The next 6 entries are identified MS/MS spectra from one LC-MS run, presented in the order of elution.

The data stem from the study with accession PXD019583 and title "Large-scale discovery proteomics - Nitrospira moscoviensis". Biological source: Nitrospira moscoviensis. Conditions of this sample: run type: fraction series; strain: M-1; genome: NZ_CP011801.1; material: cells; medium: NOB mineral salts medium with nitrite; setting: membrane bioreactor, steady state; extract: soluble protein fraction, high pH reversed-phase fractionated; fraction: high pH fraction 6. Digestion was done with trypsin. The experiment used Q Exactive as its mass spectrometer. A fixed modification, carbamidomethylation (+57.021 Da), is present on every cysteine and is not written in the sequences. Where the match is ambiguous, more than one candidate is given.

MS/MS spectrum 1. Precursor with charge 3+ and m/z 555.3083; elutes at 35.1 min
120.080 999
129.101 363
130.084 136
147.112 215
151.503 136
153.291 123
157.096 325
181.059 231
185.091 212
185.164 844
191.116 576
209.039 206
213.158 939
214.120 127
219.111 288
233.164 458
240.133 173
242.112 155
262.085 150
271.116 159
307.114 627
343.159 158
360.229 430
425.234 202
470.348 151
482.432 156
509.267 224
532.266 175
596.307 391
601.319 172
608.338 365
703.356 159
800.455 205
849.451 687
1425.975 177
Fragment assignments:
120.08  F immonium
213.16  b2
185.16  a2
849.45  y7
360.23  b3
596.31  y11^2+
129.10  y1-18
157.10  internal PS-28
147.11  y1
185.09  internal PS
425.23  y7^2+
343.16  internal PSGT
242.11  internal PSG
130.08  y1-17
Interpretation: VLFIPSGTPPHKQDK
Conf.: 0.90
PTMs: none

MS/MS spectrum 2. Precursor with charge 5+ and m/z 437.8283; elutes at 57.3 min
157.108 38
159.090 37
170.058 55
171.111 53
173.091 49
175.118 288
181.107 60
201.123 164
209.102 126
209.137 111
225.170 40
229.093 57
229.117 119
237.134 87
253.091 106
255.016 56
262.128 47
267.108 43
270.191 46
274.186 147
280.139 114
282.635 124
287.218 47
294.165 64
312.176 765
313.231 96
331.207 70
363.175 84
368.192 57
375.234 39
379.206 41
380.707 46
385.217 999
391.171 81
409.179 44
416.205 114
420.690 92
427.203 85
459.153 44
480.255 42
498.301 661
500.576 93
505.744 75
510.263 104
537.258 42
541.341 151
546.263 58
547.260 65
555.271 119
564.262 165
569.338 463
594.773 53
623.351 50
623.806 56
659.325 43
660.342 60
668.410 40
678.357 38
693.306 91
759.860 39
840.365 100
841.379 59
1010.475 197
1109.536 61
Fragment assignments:
385.22  b3
312.18  y2
498.30  b4
569.34  b5
175.12  y1
1010.48  y8
564.26  y4
201.12  internal LD-28
541.34  a5
209.10  internal AH
282.64  y4^2+
229.12  internal LD
555.27  y9^2+
416.21  y10^3+
280.14  internal AAH
209.14  internal HV-28
253.09  internal HD
840.37  y6
420.69  y6^2+
693.31  y5
237.13  internal HV
427.20  y3
505.74  y8^2+
294.17  y2-18
1109.54  y9
181.11  internal AH-28
368.19  b3-17
623.81  y10^2+
171.11  internal AV
270.19  b2
409.18  internal EAAH
267.11  internal EH
659.33  y11^2+
379.21  internal AAHV
668.41  b6
157.11  y1-18
Interpretation: RLDLAVEAAHVGIFEHDHR
Conf.: 0.99
PTMs: none

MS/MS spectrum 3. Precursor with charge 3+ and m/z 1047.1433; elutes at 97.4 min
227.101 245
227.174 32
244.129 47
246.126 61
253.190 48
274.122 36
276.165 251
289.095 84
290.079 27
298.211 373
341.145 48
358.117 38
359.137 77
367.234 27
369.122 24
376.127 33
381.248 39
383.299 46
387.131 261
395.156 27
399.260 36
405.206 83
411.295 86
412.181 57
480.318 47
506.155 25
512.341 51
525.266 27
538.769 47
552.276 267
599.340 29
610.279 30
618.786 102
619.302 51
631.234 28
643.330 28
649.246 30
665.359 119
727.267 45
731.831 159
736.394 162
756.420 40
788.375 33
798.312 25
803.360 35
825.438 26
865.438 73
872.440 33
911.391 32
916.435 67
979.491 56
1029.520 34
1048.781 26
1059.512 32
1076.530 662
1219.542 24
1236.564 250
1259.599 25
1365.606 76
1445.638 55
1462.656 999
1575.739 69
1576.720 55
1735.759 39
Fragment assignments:
1462.66  y12
1076.53  y9
298.21  b3
552.28  y4
387.13  internal PEC
276.17  y2
1236.56  y10
227.10  internal PE
736.39  y6
731.83  y12^2+
665.36  y5
618.79  y10^2+
411.30  b4
289.10  internal CGA
405.21  y3
1365.61  y11
865.44  y7
1575.74  y13
916.44  b8
246.13  internal CI-28
412.18  internal PNEA
1445.64  y12-17
512.34  b5
341.15  internal PNE
538.77  y9^2+
383.30  a4
727.27  internal PECPNE
1735.76  y14
274.12  internal CI
1029.52  b9
788.38  y13^2+
376.13  internal SCGA
1059.51  y9-17
227.17  internal LL
290.08  internal EC
525.27  internal PNEAI
506.16  internal TDEC
369.12  internal PEC-18
1219.54  y10-17
Interpretation: ALLITDECISCGACLPECPNEAIFETR
Conf.: 0.99
PTMs: only the fixed ones

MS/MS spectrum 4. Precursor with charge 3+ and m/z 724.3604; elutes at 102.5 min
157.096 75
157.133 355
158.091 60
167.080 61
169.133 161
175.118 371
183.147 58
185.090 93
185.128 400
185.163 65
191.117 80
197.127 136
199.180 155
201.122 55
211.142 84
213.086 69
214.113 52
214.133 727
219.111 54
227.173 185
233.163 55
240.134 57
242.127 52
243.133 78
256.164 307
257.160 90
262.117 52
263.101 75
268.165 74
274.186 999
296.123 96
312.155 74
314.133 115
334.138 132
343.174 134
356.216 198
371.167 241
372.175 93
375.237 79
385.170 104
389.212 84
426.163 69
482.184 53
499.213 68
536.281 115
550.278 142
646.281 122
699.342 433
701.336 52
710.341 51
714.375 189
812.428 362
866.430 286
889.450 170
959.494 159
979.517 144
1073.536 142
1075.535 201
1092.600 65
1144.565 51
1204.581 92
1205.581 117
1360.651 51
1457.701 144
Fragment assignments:
274.19  y2
699.34  y5
185.13  b2
175.12  y1
812.43  y6
157.13  a2
256.16  b3
714.38  b7
169.13  internal PV-28
959.49  y7
1457.70  y12
1073.54  y8
197.13  internal PV
334.14  internal AFD
646.28  internal PSEANF
536.28  y4
314.13  internal PSE
385.17  internal PSEA
296.12  internal PSE-18
185.09  internal PS
257.16  y2-17
389.21  y3
191.12  internal AF-28
157.10  internal PS-28
263.10  internal FD
312.16  internal DPV
213.09  internal DP
426.16  internal YFD
499.21  internal PSEAN
167.08  internal PS-18
158.09  y1-17
219.11  internal AF
262.12  internal NF
1144.57  y9
1360.65  y11
Interpretation: ALAFDPVPSEANFLYFDVR
Conf.: 0.99
PTMs: none

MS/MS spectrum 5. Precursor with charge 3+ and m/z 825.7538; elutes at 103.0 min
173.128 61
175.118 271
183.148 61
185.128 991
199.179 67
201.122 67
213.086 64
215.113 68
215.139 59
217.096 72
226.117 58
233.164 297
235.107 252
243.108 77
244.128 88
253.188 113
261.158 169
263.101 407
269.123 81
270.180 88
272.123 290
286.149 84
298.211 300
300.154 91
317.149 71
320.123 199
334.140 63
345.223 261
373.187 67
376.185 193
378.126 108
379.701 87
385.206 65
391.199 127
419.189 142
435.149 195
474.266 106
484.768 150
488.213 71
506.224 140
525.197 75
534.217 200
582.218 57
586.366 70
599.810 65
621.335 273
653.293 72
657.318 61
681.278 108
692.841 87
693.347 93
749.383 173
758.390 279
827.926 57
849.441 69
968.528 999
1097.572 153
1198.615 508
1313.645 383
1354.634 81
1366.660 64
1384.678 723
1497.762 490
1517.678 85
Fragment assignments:
968.53  y8
185.13  b2
1384.68  y12
1198.62  y10
1497.76  y13
263.10  internal FD
1313.65  y11
298.21  b3
233.16  internal IF-28
272.12  internal DGV
758.39  y6
621.34  y5
175.12  y1
345.22  y3
235.11  internal FD-28
320.12  internal FDG
435.15  internal DFDG
376.19  internal IFD
749.38  y13^2+
261.16  internal IF
1097.57  y9
484.77  y8^2+
419.19  internal FDGV
378.13  internal DFD
474.27  y4
693.35  y12^2+ 13C
300.15  internal IAD
270.18  internal GVI
692.84  y12^2+
379.70  y6^2+
525.20  internal FDFD
599.81  y10^2+
385.21  internal DGVI
1366.66  y12-18
334.14  internal FEG
657.32  y11^2+
Interpretation: ALIFDFDGVIADTEPLHFEGLR
Conf.: 0.99
PTMs: none

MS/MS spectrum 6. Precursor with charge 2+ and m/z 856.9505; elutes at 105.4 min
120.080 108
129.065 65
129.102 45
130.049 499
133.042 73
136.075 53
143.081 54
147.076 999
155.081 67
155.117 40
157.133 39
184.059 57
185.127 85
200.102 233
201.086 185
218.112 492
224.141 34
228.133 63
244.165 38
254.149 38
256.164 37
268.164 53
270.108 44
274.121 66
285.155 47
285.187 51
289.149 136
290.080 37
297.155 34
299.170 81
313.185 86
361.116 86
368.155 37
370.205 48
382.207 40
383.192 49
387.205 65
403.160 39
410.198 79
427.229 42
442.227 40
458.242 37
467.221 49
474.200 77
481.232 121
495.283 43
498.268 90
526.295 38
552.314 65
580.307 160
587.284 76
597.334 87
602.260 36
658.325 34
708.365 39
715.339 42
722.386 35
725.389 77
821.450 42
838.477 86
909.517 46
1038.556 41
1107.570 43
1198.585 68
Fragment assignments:
147.08  y1
130.05  y1-17
218.11  y2
200.10  b3
201.09  y2-17
580.31  b7-17
289.15  y3
498.27  b6
597.33  b7
838.48  b9
313.19  b4
361.12  internal AEC
185.13  internal AL
299.17  internal ALN
410.20  b5-17
725.39  b8
474.20  internal IAEC
133.04  C(cam) immonium
1198.59  b12
274.12  internal CL
387.21  internal CLI
129.07  b2
228.13  internal LN
143.08  internal AA
370.21  internal AALN
285.16  internal NAV
909.52  b10
821.45  b9-17
427.23  b5
1038.56  b11
442.23  internal QIAE
708.37  b8-17
157.13  internal AL-28
403.16  internal ECL
256.16  internal AAL
290.08  internal EC
458.24  internal CLIA
658.33  y6-17
Interpretation: GAALNAVQIAECLIAAQ
Conf.: 0.99
PTMs: only the fixed ones